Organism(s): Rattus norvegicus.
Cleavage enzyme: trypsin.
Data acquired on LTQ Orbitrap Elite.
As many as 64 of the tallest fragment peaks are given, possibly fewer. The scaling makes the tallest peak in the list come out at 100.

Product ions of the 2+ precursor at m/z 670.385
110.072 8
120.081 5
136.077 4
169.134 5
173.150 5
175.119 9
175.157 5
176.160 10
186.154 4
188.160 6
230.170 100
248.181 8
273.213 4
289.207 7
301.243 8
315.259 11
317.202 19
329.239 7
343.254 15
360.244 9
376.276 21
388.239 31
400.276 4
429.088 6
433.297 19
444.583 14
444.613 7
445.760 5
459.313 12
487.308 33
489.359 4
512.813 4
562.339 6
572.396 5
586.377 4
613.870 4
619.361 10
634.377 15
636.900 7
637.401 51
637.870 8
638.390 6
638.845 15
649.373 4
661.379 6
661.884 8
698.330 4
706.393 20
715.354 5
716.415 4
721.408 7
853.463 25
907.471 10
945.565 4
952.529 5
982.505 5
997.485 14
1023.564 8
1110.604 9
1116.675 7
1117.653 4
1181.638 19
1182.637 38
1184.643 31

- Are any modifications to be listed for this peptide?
  Yes, a TMT 6/10/11-plex tag on the N-terminus and a TMT 6/10/11-plex tag on K9.

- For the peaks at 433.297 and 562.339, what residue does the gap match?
  Between the peaks lies a gap of 129.042, matching glutamate (E), for which the residue mass is 129.043.

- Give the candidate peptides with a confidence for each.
  - (tmt)-SAVFSGEGK(tmt), very high, 99%

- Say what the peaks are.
  376.276 y1+, 433.297 y2+, 562.339 y3+, 619.361 y4+, 706.393 y5+, 853.463 y6+, 952.529 y7+, 1023.564 y8+, 317.202 b1+, 388.239 b2+, 487.308 b3+, 634.377 b4+, 721.408 b5+, 907.471 b7+, 289.207 a1+, 360.244 a2+, 459.313 a3+, 661.379 p-H2O++, 120.081 Imm-F, 230.170 cleaved tag, 661.884 p-H2O++ iso1

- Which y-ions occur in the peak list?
  y1, y2, y3, y4, y5, y6, y7 and y8.

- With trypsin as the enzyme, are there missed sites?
  No missed sites.

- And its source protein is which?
  Pleckstrin homology domain containing A6 (Plekha6, A0A8I6AI30), residues 931 to 939.

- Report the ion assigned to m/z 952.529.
  m/z 952.529 is identified as y7+, representing the last 7 residues (VFSGEGK), charge 1+.